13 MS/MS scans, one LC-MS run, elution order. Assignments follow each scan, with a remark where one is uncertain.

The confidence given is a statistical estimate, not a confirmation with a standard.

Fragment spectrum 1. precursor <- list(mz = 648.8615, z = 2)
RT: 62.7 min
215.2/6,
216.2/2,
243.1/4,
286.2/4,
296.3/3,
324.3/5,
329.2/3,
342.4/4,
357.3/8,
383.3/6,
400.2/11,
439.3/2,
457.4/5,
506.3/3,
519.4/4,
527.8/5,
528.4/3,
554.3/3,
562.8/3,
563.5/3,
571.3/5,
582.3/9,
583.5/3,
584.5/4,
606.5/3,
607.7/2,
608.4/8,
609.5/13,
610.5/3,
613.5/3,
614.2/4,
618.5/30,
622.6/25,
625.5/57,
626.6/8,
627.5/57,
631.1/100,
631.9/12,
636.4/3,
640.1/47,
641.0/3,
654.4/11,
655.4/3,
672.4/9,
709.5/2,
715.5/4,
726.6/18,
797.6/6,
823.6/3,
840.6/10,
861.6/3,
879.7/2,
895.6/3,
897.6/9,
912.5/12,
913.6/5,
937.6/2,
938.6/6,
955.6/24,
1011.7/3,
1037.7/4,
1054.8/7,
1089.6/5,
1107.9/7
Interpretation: no confident match

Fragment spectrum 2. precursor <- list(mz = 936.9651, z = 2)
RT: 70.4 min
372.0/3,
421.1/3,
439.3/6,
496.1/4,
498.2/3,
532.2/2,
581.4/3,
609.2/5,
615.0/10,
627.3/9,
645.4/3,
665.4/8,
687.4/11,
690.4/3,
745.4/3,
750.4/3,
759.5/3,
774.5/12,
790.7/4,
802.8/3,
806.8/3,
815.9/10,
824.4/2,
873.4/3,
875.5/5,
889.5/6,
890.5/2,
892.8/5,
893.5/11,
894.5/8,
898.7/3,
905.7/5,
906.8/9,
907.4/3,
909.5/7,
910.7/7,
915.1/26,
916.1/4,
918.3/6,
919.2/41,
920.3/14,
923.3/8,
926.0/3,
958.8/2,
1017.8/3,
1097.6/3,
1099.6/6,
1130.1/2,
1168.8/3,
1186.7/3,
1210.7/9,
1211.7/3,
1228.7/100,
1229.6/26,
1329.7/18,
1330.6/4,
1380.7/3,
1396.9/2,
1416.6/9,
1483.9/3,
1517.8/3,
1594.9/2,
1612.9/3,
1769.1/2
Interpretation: LEITSTPNQDSPLSE[+57.0215]GK (long shot); or LEITSTPNQDSPLSEGK[+57.0215] (long shot)
These differ only in where the modification sits.
Assigned peaks (top candidate):
687.4,y6
774.5,y7
889.5,y8
1228.7,y11
615.0,y11++
1329.7,y12
665.4,y12++
1416.6,y13
1517.8,y14
759.5,y14++
815.9,y15++
645.4,b6
1099.6,b10
1186.7,b11
1396.9,b13
1483.9,b14
1210.7,y11-H2O
1612.9,y15-H2O
439.3,b4-H2O
627.3,b6-H2O
890.5,y8 isotope
1211.7,y11-H2O isotope
1229.6,y11 isotope
1330.6,y12 isotope

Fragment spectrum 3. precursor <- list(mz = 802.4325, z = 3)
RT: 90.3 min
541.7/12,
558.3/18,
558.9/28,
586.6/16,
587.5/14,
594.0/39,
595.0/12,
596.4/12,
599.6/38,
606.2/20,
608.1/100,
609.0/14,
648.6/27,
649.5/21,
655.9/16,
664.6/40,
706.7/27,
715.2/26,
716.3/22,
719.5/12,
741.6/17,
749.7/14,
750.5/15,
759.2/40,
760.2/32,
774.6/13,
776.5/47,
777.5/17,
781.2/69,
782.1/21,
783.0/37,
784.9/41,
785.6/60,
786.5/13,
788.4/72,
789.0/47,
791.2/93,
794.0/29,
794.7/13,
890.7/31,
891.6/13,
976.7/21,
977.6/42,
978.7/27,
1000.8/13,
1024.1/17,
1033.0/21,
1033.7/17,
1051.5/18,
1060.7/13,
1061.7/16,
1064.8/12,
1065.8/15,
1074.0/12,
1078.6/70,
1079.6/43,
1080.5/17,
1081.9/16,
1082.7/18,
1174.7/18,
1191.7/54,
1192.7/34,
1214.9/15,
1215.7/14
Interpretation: [+43.0058]-KAVIERFNNVLTSNGAEITGTK (toss-up); or K[+43.0058]AVIERFNNVLTSNGAEITGTK (long shot)
These differ only in where the modification sits.
Assigned peaks (top candidate):
648.6,y6
719.5,y7
776.5,y8
890.7,y9
977.6,y10
1078.6,y11
1191.7,y12
596.4,y12++
664.6,b11++
715.2,b12++
1000.8,b18++
1174.7,y12-NH3
749.7,b13-H2O++
608.1,b10++ or y17+++
777.5,y8 isotope
891.6,y9 isotope
978.7,y10 isotope
1079.6,y11 isotope
1192.7,y12 isotope

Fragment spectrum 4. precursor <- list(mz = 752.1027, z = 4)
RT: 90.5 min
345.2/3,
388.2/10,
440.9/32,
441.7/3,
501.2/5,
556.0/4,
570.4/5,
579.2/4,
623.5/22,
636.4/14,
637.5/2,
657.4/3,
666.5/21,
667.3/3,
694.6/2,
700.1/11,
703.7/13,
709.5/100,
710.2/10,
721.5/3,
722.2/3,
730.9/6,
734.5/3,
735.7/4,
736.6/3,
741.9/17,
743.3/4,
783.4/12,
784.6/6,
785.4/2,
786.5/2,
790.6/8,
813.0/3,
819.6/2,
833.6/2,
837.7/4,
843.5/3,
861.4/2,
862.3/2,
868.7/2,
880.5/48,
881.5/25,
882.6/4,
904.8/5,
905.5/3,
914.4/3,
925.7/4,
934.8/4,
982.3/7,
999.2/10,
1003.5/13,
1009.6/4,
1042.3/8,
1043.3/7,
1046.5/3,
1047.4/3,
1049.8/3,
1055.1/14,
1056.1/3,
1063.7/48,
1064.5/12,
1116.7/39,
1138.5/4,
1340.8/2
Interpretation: [+43.0058]-GTRPDTNEEIERHSSDEEPFSALAFK (likely)
Assigned peaks:
636.4,y6
783.4,y7
880.5,y8
440.9,y8++
1009.6,y9
982.3,y17++
1046.5,y18++
914.4,b8
721.5,b12++
833.6,b14++
623.5,b16+++
999.2,b17++
666.5,b17+++
1063.7,b18++
709.5,b18+++
741.9,b19+++
637.5,y6 isotope
784.6,y7 isotope
881.5,y8 isotope

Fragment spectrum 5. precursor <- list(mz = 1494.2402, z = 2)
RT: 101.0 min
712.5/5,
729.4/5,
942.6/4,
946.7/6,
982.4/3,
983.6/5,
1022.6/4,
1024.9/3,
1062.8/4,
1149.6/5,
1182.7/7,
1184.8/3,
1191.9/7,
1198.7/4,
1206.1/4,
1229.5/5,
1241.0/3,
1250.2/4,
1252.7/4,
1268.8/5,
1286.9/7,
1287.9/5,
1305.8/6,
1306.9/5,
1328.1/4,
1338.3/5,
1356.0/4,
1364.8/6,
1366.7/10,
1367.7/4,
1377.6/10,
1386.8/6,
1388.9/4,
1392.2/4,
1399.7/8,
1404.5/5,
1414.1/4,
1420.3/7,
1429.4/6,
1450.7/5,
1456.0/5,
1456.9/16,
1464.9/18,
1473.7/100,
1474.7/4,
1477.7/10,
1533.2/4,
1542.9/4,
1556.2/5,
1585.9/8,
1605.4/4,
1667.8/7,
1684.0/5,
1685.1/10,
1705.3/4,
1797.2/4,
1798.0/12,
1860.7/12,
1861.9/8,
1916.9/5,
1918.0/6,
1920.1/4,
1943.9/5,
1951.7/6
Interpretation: unassigned

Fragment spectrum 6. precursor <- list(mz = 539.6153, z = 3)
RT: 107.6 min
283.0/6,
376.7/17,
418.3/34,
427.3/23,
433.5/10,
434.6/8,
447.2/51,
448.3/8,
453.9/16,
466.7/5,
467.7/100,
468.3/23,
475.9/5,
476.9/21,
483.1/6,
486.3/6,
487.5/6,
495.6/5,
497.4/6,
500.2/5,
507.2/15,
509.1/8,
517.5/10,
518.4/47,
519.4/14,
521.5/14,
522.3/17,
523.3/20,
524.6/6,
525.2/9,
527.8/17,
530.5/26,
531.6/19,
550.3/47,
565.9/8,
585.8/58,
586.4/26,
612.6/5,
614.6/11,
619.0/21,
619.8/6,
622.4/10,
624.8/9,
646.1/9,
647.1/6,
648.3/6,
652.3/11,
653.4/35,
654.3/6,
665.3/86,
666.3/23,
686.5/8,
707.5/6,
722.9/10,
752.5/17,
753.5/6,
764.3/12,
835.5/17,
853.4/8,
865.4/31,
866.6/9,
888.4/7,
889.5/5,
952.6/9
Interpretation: no peptide assigned

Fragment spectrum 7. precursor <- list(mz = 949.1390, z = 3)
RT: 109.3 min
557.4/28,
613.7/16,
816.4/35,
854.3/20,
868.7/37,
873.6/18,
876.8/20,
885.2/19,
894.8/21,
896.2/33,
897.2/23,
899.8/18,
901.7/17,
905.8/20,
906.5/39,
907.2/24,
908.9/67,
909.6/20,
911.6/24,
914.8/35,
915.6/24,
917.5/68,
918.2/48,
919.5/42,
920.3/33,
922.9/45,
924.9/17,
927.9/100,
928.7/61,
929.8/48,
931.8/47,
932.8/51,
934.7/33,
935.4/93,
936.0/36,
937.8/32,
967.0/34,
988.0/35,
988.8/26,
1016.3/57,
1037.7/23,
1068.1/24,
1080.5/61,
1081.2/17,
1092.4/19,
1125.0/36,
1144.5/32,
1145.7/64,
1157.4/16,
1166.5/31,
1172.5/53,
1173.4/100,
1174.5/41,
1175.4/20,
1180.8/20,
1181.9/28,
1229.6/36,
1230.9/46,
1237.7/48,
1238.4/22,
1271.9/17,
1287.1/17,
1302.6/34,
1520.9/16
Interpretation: [+43.0058]-SLEEGQEVSFEIVEGNRGPQASNVVK (long shot)
Assigned peaks:
922.9,y17++
1080.5,y20++
1144.5,y21++
1172.5,y22++
816.4,b7
896.2,b16++
1037.7,y10-H2O

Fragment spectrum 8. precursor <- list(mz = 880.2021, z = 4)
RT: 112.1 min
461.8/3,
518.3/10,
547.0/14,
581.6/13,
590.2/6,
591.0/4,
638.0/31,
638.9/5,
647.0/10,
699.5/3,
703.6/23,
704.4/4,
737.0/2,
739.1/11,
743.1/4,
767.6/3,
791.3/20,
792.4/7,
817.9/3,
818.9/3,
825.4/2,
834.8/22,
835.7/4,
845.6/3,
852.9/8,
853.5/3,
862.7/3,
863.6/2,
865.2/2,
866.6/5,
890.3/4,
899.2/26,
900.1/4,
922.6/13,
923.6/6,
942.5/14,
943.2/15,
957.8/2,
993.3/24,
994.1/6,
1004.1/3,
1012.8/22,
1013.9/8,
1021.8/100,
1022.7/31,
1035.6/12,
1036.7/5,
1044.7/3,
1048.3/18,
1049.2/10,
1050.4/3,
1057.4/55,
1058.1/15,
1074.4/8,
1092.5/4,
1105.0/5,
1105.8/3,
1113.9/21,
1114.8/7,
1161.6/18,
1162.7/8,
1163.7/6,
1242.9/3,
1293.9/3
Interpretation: [+43.0058]-ALAAGGHAVMLGSLLAGTSESPGETEIYQGRRFK (long shot)
Assigned peaks:
834.8,y14++
899.2,y15++
942.5,y16++
993.3,y17++
1021.8,y18++
1057.4,y19++
1113.9,y20++
922.6,b10
1035.6,b11
518.3,b11++
1092.5,b12
547.0,b12++
647.0,b14++
703.6,b15++
739.1,b16++
767.6,b17++
638.0,b14-H2O++
791.3,b9 or y6
1161.6,b25++ or b13-H2O
923.6,b10 isotope
1036.7,b11 isotope

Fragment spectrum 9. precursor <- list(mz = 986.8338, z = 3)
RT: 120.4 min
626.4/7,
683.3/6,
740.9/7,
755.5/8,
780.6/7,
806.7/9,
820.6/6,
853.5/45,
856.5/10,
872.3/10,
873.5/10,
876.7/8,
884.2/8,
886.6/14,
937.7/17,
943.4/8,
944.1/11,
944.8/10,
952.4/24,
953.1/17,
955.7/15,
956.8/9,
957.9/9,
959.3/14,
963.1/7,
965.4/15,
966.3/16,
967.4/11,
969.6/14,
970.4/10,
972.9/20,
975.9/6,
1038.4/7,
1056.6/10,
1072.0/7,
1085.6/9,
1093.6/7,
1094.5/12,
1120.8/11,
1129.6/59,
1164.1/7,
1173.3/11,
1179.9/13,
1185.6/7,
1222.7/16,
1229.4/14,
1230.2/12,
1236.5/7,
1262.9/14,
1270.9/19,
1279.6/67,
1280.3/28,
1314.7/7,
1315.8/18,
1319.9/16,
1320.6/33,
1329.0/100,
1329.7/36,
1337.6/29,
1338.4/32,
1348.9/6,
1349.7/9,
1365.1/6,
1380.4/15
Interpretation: SLEEGQEVSFEIVEGNRGPQASNVVK[+43.0058]L (long shot)
Assigned peaks:
872.3,b8
959.3,b9
952.4,b17++
1229.4,b23++
1329.0,b25++
626.4,b6-H2O
1319.9,b25-H2O++
943.4,b26+++ or b17-H2O++
1320.6,a12 or b25-NH3++

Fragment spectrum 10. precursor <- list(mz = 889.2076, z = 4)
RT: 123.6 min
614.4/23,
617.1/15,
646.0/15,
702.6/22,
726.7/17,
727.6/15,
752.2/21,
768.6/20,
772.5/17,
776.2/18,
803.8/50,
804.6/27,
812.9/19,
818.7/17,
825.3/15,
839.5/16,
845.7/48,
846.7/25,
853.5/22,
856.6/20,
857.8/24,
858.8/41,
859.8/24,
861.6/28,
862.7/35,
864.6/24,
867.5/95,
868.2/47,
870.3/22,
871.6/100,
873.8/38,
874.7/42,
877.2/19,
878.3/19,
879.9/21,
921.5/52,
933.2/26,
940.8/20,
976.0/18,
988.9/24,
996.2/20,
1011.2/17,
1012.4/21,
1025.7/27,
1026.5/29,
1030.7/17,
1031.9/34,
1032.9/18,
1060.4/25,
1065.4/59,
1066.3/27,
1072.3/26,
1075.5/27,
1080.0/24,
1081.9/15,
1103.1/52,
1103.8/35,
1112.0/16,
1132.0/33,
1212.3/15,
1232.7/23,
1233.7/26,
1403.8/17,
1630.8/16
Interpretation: NMITGAAQM[+15.9949]DGAILVVSAADGPMPQTREHILLSK picked at isotope +2 (very likely)
Assigned peaks:
839.5,y7
861.6,y15++
976.0,y18++
1075.5,y20++
1132.0,y21++
873.8,y25+++
1065.4,y31+++
1103.1,y32+++
1403.8,b14
871.6,b18-H2O++
1031.9,y30+++ or b30+++

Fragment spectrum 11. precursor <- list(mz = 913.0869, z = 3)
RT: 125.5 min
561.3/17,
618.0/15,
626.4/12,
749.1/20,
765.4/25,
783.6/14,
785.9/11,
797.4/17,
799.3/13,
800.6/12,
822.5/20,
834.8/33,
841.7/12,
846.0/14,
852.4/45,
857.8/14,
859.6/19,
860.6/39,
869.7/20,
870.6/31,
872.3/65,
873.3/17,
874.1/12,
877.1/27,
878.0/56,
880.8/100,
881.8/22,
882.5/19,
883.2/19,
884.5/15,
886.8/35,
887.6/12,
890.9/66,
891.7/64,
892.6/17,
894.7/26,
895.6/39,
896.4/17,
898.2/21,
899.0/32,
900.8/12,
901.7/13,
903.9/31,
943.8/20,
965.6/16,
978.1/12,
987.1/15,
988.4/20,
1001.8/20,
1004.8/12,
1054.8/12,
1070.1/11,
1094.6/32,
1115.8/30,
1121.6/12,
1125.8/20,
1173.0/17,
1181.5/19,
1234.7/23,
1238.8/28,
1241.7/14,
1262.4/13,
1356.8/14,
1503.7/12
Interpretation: [+43.0058]-EHRIIENADIFDFELSQEDMDK (long shot)
Assigned peaks:
765.4,y6
852.4,y7
965.6,y8
1094.6,y9
1241.7,y10
1356.8,y11
1503.7,y12
1121.6,b9
1234.7,b10
618.0,b10++
749.1,b12++
822.5,b13++
886.8,b14++
943.8,b15++
987.1,b16++
1115.8,b18++
1173.0,b19++
1238.8,b20++
878.0,b14-H2O++
978.1,b16-H2O++
561.3,b9++ or b4-H2O

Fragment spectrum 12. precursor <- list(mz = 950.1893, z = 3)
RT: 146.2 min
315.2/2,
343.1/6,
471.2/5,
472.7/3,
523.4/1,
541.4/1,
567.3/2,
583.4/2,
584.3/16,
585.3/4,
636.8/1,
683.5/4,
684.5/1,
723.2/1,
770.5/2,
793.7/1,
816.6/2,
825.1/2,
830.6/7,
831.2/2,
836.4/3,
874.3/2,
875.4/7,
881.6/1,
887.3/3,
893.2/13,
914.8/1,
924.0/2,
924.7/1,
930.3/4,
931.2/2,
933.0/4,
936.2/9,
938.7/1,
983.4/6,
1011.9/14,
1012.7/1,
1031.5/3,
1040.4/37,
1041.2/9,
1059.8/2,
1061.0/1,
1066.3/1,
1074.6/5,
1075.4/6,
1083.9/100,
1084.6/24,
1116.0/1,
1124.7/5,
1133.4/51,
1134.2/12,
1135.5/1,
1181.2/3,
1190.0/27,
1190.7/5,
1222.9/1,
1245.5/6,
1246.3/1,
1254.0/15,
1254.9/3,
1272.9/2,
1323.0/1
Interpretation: [+43.0058]-EGIQLVSGGTDNHLILVDLRSLGLTGK (very likely)
Assigned peaks:
875.4,y16++
983.4,y18++
1011.9,y19++
1040.4,y20++
1083.9,y21++
1133.4,y22++
1190.0,y23++
1254.0,y24++
836.4,y24+++
893.2,y26+++
343.1,b3
471.2,b4
584.3,b5
683.5,b6
1074.6,y21-H2O++
567.3,b5-NH3
315.2,a3
585.3,b5 isotope
684.5,b6 isotope

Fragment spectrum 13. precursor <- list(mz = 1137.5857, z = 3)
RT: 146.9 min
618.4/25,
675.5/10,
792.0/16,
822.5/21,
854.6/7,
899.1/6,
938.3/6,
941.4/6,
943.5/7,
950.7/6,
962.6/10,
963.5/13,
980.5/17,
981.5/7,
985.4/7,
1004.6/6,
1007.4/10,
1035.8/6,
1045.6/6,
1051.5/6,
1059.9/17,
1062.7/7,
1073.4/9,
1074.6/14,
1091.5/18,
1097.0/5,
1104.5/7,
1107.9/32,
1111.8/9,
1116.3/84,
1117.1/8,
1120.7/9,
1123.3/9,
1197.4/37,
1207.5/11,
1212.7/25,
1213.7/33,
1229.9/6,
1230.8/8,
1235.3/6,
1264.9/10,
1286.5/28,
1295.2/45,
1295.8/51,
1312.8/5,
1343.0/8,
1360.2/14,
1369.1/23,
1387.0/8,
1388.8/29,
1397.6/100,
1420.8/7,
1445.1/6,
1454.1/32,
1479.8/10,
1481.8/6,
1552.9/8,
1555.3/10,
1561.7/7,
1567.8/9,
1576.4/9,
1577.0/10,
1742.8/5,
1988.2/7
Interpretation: [+43.0058]-FVSQIGFPVIVRPAYTLGGTGGGIC[+57.0215]SNETELK (long shot)
Assigned peaks:
980.5,y8
1479.8,y15
1197.4,y23++
1295.2,y25++
1369.1,y26++
1397.6,y27++
1454.1,y28++
618.4,b5
675.5,b6
822.5,b7
1230.8,b11
1387.0,b12
1576.4,b30++
962.6,y8-H2O
963.5,y8-NH3
1286.5,y25-H2O++
1212.7,b11-H2O
1213.7,b11-NH3
1207.5,y11 or b24-H2O++
981.5,y8 isotope

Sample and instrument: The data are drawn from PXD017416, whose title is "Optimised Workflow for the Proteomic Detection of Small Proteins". Sample from Bacillus subtilis subsp. subtilis str. 168. The sample: strain: 168 trp+; material: cells; extract: Lys-C digest; method: LTQ Orbitrap Elite, CID. The peptide ions were fragmented by CID. MS2 resolution: low (0.5 m/z tolerance).